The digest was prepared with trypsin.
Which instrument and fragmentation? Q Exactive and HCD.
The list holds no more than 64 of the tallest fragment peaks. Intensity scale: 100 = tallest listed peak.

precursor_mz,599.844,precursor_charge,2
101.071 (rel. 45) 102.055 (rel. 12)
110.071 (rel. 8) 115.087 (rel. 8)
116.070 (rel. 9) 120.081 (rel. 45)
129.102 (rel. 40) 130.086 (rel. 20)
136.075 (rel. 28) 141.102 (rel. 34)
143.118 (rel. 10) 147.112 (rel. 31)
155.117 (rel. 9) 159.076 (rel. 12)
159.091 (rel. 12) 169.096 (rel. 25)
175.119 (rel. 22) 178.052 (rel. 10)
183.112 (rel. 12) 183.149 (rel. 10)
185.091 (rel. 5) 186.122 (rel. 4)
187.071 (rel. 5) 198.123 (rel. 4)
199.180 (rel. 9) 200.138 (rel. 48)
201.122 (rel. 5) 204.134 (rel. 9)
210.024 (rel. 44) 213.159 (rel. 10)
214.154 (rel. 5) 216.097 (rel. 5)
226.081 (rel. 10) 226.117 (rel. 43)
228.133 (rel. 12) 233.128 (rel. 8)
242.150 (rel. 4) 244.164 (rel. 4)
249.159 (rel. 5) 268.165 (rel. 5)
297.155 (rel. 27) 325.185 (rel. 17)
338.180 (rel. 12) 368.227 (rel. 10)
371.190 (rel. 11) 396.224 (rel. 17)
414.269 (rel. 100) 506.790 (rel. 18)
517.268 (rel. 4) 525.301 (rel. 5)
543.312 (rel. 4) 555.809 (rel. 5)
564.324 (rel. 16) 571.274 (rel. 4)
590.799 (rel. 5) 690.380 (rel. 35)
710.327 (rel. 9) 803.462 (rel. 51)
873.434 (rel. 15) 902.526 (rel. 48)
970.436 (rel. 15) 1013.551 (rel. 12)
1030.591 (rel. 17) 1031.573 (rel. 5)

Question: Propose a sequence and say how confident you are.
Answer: APQVIFEPGIK
Match probability: 0.98

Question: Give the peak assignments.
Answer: 101.071 is immonium Q | 102.055 is immonium E | 120.081 is immonium F | 129.102 is y1-H2O | 130.086 is y1-NH3 | 141.102 is a2 | 147.112 is y1 | 169.096 is b2 | 198.123 is internal PQ-CO | 200.138 is internal QV-CO | 213.159 is internal VI | 226.117 is internal PQ | 228.133 is internal QV | 268.165 is internal PGI | 297.155 is b3 | 325.185 is internal PQV | 368.227 is a4 | 396.224 is b4 | 414.269 is y4 | 506.790 is y9-H2O²⁺ | 525.301 is y5-H2O | 543.312 is y5 | 555.809 is y10-NH3²⁺ | 564.324 is y10²⁺ | 690.380 is y6 | 803.462 is y7 | 902.526 is y8 | 1013.551 is y9-NH3 | 1030.591 is y9

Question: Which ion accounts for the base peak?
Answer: Identity of m/z 414.269: y4 - the last 4 residues (PGIK), charge 1+.

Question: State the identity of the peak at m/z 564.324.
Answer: m/z 564.324 is y10²⁺: the last 10 residues (PQVIFEPGIK), charge 2+.

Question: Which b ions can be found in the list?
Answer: b2, b3 and b4.